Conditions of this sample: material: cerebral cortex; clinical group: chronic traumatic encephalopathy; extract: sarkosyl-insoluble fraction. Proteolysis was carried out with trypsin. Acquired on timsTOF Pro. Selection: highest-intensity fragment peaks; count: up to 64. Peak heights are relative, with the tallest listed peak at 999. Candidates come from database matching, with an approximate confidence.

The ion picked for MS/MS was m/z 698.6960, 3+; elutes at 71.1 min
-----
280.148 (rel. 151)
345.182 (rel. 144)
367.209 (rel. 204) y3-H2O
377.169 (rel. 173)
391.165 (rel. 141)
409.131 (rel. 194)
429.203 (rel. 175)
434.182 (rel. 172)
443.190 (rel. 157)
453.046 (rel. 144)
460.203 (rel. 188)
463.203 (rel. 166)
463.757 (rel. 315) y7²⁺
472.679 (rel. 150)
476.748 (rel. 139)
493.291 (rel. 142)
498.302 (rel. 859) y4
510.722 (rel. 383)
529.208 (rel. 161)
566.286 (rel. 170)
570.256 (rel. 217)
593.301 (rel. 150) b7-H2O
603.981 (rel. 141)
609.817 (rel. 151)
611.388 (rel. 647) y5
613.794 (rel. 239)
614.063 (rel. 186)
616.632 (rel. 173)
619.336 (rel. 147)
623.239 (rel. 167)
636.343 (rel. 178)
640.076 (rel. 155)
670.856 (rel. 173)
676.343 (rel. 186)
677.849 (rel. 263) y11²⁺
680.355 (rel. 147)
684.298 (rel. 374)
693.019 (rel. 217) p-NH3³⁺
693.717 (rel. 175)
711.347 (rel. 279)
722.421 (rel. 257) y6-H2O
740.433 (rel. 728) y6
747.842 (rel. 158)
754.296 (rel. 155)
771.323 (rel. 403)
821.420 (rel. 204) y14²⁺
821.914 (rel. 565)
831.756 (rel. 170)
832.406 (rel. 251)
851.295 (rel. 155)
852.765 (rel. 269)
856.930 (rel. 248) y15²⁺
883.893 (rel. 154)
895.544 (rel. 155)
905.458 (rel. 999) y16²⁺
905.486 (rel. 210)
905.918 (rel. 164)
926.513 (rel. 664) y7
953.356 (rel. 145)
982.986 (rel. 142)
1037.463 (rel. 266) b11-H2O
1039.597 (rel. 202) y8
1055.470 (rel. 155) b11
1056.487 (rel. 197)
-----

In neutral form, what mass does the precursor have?
Neutral mass: 2093.066 Da; formula: (m/z − 1.00728) × 3.

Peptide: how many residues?
Length: 19 residues.

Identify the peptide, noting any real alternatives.
* LGNPAGTENNSIWELIHTK (secure)